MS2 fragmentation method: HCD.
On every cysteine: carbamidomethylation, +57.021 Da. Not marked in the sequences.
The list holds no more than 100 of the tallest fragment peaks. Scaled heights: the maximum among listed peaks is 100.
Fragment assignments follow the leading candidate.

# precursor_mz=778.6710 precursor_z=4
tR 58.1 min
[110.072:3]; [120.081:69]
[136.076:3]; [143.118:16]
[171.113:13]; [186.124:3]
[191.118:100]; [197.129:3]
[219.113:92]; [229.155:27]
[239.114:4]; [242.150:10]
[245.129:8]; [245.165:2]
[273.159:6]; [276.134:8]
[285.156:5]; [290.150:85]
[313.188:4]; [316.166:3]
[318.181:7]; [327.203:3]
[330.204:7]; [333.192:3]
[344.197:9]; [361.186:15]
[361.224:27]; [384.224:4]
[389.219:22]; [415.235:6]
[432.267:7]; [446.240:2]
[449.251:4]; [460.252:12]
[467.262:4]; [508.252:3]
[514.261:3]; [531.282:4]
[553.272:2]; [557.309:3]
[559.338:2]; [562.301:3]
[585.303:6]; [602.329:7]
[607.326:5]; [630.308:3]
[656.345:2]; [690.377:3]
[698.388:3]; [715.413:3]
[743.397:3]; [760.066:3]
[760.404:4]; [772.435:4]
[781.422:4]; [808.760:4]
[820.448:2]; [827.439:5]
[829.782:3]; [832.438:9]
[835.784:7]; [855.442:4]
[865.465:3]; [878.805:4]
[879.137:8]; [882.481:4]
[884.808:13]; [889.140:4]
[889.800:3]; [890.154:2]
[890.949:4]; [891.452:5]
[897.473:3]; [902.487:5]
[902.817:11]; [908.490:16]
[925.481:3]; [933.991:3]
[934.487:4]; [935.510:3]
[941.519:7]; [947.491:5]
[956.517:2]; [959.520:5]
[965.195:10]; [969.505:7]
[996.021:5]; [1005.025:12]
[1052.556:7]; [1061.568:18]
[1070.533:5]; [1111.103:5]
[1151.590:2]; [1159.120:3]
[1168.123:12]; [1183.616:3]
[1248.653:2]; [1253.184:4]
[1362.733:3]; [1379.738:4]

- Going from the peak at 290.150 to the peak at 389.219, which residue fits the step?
  They sit 99.069 apart, and that matches valine (V) (residue mass 99.068).

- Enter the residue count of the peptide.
  Residues: 31.

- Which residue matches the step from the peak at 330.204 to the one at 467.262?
  Spacing 137.058 -> histidine (H), residue mass 137.059.

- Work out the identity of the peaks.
  229.16 -> y2 +PL, 330.20 -> y3 +T, 467.26 -> y4 +H, 781.42 -> y8, 1070.53 -> y11 +GMT, 1183.62 -> y12 +L, 1379.74 -> y14 +PV, 690.38 -> y14(2+), 827.44 -> y16(2+) +HH, 933.99 -> y18(2+) +NV, 969.51 -> y19(2+) +A, 1005.03 -> y20(2+) +A, 1061.57 -> y21(2+) +L, 1111.10 -> y22(2+) +V, 1168.12 -> y23(2+) +N, 1253.18 -> y25(2+) +GI, 835.78 -> y25(3+), 884.81 -> y26(3+) +F, 908.49 -> y27(3+) +A, 941.52 -> y28(3+) +V, 965.20 -> y29(3+) +A, 219.11 -> b2 +AF, 290.15 -> b3 +A, 389.22 -> b4 +V, 460.25 -> b5 +A, 607.33 -> b6 +F, 449.25 -> y4-H2O, 925.48 -> y18-NH3(2+), 996.02 -> y20-H2O(2+), 1052.56 -> y21-H2O(2+), 1159.12 -> y23-H2O(2+), 956.52 -> b19-NH3(2+), 191.12 -> a2, 361.22 -> a4, 143.12 -> internal AV-CO, 171.11 -> internal AV, 197.13 -> internal PV, 239.11 -> internal HT, 242.15 -> internal AVA, 276.13 -> internal AFG, 285.16 -> internal GIN, 318.18 -> internal FAV, 327.20 -> internal INV, 384.22 -> internal GINV, 110.07 -> immonium H, 120.08 -> immonium F, 934.49 -> y18(2+) iso1

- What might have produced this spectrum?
  AFAVAFGINVLAANVHHPVLGMTGSGIHTPL - 99%

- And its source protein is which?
  Biotinidase (BTD, P43251), residues 287 to 317.

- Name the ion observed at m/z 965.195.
  m/z 965.195 is identified as y29(3+), representing the last 29 residues (AVAFGINVLAANVHHPVLGMTGSGIHTPL), charge 3+.